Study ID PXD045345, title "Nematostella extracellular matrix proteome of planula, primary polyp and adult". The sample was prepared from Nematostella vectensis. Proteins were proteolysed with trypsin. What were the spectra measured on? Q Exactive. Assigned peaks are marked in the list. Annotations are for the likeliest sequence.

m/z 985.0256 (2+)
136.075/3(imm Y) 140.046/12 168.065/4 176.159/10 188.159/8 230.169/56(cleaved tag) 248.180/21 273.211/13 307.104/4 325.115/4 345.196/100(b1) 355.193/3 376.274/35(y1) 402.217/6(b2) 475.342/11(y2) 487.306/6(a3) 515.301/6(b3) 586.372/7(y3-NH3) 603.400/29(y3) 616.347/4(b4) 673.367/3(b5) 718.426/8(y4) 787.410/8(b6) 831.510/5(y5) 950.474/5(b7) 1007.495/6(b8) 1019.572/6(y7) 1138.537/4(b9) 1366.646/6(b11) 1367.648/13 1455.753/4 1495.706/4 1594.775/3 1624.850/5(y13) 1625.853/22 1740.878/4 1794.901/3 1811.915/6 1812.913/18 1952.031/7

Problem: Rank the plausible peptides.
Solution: [TMT6plex]-N[Deamidated]GLTGNYGMLDQVK[TMT6plex], very strong

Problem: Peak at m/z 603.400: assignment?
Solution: The peak at m/z 603.400 belongs to y3, i.e. the last 3 residues (QVK), charge 1+.

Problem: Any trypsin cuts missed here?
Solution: None present.